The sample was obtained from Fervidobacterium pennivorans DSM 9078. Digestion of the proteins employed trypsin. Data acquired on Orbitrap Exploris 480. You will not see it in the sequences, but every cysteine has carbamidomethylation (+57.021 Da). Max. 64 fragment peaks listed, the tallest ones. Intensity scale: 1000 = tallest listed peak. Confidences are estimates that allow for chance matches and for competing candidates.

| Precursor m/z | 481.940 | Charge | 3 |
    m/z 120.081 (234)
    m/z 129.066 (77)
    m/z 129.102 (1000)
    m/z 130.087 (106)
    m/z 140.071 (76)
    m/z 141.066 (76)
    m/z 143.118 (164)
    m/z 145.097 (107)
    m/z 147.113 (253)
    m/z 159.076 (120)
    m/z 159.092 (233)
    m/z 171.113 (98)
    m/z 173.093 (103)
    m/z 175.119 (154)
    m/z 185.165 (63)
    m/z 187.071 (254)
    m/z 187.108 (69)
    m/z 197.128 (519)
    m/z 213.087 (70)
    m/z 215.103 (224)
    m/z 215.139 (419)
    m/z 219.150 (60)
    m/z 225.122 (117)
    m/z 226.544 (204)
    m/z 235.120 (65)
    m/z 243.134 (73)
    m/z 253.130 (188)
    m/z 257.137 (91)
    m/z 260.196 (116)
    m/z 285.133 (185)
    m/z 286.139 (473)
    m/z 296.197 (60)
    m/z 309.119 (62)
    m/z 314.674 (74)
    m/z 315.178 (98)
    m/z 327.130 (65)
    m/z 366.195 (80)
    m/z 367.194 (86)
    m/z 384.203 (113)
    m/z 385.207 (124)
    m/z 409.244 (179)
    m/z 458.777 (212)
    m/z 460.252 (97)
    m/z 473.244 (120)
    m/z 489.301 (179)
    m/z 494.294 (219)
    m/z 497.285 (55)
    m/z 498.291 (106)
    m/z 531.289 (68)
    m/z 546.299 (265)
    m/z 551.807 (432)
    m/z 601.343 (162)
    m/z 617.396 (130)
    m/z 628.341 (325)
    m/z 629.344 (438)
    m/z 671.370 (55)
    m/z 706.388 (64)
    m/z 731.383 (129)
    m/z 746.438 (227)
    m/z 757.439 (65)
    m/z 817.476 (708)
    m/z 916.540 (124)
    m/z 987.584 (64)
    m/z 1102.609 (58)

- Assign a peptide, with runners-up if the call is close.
  ELVN[Deamidated]AVAEKTQLK
Confidence in the match: high
Alternative assignments: none in contention

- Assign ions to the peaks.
  y1 147.113, y2 260.196, y4 489.301, y5 617.396, y6 746.438, y7 817.476, y7(2+) 409.244, y8 916.540, y8(2+) 458.777, y9 987.584, y9(2+) 494.294, y10 1102.609, y10(2+) 551.807, y11(2+) 601.343, b2 243.134, y1-18 129.102, y1-17 130.087, b2-18 225.122, a2 215.139, internal VN[Deamidated]A 286.139, internal VN[Deamidated]AV 385.207

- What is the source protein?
  Bacterial nucleoid DNA-binding protein (Ferpe_0009, H9U9H9), residues 5 to 17.